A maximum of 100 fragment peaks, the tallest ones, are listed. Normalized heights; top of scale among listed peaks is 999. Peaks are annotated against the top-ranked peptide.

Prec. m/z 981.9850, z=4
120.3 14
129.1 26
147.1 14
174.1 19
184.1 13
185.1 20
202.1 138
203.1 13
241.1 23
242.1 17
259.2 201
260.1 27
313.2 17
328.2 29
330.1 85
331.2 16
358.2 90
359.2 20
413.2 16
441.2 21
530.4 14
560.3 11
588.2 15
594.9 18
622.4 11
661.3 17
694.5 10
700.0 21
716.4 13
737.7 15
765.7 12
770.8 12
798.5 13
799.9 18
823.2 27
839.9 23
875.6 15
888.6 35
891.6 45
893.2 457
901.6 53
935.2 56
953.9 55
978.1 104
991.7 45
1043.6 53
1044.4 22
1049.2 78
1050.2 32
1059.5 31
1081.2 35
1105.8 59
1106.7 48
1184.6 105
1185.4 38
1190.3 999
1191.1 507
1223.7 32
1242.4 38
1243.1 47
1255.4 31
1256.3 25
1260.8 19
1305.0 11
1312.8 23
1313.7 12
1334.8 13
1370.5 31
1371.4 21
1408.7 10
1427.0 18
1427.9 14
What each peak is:
y9 1059.5
y14²⁺ 823.2
y15²⁺ 891.6
y16²⁺ 935.2
y17²⁺ 991.7
y18²⁺ 1049.2
y19²⁺ 1105.8
y22²⁺ 1255.4
y23²⁺ 1312.8
y24²⁺ 1370.5
y27³⁺ 1043.6
y28³⁺ 1081.2
y31³⁺ 1190.3
b2 202.1
b3 259.2
b4 358.2
y1-H2O 129.1
b3-H2O 241.1
a4 330.1
b4 M+1 359.2
Rank 1: NSGVPDDIFKLDDLSVLDLSHNQLTECPRELENAK
Confidence: 0.99
Formula: C168H270N46O60S; Error: -2.6 ppm; Share of listed intensity explained: 49%; Protein: Protein flightless-1 homolog (Flii, Q9JJ28); Residues: 93-127; Protein's organism: Mus musculus; Precursor neutral mass: 3923.911 Da; Stretches of unproven order: N1-S2, P5-D7, F9-L11, L14-V16, N22-E26, C27-K35

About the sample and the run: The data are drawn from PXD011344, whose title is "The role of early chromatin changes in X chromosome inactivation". The material is from Mus musculus. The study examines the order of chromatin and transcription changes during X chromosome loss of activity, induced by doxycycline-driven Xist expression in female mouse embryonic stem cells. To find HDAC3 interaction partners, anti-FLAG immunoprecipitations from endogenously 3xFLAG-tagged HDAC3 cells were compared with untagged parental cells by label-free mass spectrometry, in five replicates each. Sample details: strain: TX1072 female embryonic stem cell line or derived clone; material: embryonic stem cell nuclear extract; extract: anti-FLAG immunoprecipitation, on-bead digest. Proteins were digested with trypsin. Acquisition: HCD on Orbitrap Fusion. Fragment masses are of low resolution, good to about 0.5 m/z.